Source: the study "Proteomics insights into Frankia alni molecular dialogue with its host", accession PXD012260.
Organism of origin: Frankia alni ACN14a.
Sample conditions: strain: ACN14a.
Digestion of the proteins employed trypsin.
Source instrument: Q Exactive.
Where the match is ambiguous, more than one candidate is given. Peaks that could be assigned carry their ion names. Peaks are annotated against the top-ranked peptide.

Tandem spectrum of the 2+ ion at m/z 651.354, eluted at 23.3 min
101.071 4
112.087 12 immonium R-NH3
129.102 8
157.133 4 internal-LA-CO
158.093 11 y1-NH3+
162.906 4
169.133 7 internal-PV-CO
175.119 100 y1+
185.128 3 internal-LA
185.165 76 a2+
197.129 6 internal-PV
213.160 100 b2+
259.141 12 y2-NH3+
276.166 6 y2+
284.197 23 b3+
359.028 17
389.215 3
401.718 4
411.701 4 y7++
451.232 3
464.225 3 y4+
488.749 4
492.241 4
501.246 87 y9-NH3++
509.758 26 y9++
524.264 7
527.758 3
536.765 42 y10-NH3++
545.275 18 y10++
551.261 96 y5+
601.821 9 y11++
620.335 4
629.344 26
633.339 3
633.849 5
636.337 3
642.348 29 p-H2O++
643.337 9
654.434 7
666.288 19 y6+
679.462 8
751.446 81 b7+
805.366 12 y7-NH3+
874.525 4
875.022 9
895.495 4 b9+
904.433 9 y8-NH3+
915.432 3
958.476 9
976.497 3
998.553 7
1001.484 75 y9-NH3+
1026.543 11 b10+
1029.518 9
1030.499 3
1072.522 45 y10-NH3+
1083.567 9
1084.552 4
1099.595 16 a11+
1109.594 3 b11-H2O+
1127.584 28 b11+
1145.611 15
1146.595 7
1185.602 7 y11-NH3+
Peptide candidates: {"VLAPVRDSGMTR": "firm"}
Formula: C54H96N18O17S
Theoretical neutral mass: 1300.6922 Da
Bond coverage: 10 of 11
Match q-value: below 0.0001
Observed mass: 1300.693 Da